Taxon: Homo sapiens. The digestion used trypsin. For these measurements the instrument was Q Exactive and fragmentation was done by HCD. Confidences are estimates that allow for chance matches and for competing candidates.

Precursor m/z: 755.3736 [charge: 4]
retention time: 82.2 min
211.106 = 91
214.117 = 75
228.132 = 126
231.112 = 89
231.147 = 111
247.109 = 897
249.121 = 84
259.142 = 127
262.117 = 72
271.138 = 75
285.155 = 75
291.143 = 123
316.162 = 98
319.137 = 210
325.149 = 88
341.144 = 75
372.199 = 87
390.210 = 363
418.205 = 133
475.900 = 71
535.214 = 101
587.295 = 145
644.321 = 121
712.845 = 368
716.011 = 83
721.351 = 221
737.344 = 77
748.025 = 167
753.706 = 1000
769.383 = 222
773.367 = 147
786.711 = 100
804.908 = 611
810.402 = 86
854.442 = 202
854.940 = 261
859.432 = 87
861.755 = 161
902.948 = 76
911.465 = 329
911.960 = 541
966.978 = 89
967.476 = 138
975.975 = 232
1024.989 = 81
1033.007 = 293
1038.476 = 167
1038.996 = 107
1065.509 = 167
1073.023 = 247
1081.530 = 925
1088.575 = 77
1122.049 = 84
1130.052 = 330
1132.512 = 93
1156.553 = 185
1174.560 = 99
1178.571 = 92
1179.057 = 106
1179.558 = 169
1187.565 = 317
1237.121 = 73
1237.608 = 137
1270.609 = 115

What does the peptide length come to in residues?
26 amino acid residues.

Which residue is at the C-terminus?
Arginine, i.e. R.

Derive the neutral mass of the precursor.
The value is 3017.465 Da, the product of (m/z − 1.00728) and 4.

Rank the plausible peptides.
GFGGVQVS[Formyl]PPNENVAIHNPFRPWWER
Confidence in the match: 0.90
Runners-up: nothing close

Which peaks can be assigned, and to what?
{"y5": 773.37, "y8++": 587.30, "y9++": 644.32, "y10++": 712.85, "y11++": 769.38, "y12++": 804.91, "y13++": 854.44, "y14++": 911.47, "y15++": 975.98, "y16++": 1033.01, "y17++": 1081.53, "y17+++": 721.35, "y18++": 1130.05, "y18+++": 753.71, "y19++": 1187.57, "b3": 262.12, "b4": 319.14, "b5": 418.21, "y8-NH3": 1156.55, "y9-NH3": 1270.61, "y14-NH3++": 902.95, "y15-H2O++": 966.98, "y15-NH3++": 967.48, "y17-NH3++": 1073.02, "y19-H2O++": 1178.57, "y19-NH3++": 1179.06, "a4": 291.14, "a5": 390.21, "int(NV)": 214.12, "int(VQ)": 228.13, "int(GVQ)": 285.16, "int(PNE)": 341.14, "y13++ M+1": 854.94, "y14++ M+1": 911.96, "y19-NH3++ M+1": 1179.56}

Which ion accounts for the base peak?
It is y18+++ at m/z 753.706: the last 18 residues (PPNENVAIHNPFRPWWER), charge 3+.